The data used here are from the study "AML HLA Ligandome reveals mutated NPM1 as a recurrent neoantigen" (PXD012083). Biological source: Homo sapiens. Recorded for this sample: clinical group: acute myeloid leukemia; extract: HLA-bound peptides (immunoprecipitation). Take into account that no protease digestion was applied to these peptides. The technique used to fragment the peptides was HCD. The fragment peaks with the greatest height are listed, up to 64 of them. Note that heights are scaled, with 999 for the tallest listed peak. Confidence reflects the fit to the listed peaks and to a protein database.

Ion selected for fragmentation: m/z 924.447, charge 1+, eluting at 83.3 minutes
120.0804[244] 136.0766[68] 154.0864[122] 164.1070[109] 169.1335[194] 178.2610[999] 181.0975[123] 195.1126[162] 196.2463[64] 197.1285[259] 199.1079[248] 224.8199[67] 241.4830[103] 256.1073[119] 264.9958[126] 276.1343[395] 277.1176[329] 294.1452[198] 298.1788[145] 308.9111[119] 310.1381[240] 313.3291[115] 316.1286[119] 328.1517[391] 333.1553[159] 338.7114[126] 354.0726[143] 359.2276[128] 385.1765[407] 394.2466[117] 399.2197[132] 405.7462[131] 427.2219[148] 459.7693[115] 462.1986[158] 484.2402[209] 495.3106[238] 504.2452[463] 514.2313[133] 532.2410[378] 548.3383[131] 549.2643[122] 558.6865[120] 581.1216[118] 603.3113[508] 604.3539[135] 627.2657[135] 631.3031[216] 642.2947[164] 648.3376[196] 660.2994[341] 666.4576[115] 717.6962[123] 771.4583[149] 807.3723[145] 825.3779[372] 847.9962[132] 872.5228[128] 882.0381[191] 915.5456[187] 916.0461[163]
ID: VPTEGFQF, 99%
Modified residues: none | Elemental formula: C44H61N9O13 | Share of listed intensity explained: 26% | Bonds covered: 6 of 7 | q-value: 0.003 | Source protein: Importin subunit alpha-3 (KPNA4, O00629) | Residues: 514-521 | Species: Homo sapiens | Stretches of unproven order: Q7-F8
What each peak is: [(603.31, "a(6)"), (276.13, "y(2)-H2O"), (825.38, "y(7)"), (197.13, "b(2)"), (120.08, "imm(F)"), (631.30, "b(6)"), (484.24, "b(5)"), (294.15, "y(2)"), (169.13, "a(2)"), (427.22, "b(4)"), (807.37, "y(7)-H2O"), (298.18, "b(3)"), (627.27, "y(5)")]